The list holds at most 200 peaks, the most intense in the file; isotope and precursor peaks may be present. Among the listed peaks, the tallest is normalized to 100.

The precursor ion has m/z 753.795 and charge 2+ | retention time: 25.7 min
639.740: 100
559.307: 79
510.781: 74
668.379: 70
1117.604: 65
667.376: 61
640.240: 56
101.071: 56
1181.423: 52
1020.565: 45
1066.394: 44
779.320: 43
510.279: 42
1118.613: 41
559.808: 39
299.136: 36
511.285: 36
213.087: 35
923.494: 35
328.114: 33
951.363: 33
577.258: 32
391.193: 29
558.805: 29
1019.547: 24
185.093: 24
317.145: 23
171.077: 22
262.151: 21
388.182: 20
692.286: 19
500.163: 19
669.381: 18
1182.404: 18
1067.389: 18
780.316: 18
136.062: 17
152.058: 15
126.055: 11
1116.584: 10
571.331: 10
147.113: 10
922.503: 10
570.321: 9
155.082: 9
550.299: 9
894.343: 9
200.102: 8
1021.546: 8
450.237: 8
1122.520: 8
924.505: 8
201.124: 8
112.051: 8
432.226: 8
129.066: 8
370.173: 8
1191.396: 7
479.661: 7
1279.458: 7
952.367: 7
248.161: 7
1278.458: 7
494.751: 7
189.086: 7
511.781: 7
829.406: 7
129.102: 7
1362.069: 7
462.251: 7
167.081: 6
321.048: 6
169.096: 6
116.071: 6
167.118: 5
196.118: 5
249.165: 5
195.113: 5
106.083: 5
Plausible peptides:
1) LDPDDGDSDADESR 0.99
PTMs: none
Elemental formula: C57H87N17O31
Calculated monoisotopic mass: 1505.5754 Da
Share of listed intensity explained: 31%
Bonds covered: 10 of 13
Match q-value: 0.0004
Neutral mass: 1505.575 Da
Order not fixed by the main ion series: L1-D2, A10-D11, S13-R14
Peaks accounted for:
a2: 201.124
y2: 262.151
internal-DPD: 328.114
y3: 391.193
internal-PDDGD: 500.163
y5: 577.258
y12++: 639.740
y12++ 13C: 640.240
y6: 692.286
y7: 779.320
y7 13C: 780.316
y8: 894.343
y9: 951.363
y9 13C: 952.367
y10: 1066.394
y10 13C: 1067.389
y11: 1181.423

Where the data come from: Sampled organism(s): Drosophila melanogaster. Peptides were produced with trypsin as the protease. Spectra were recorded on Q Exactive using HCD fragmentation.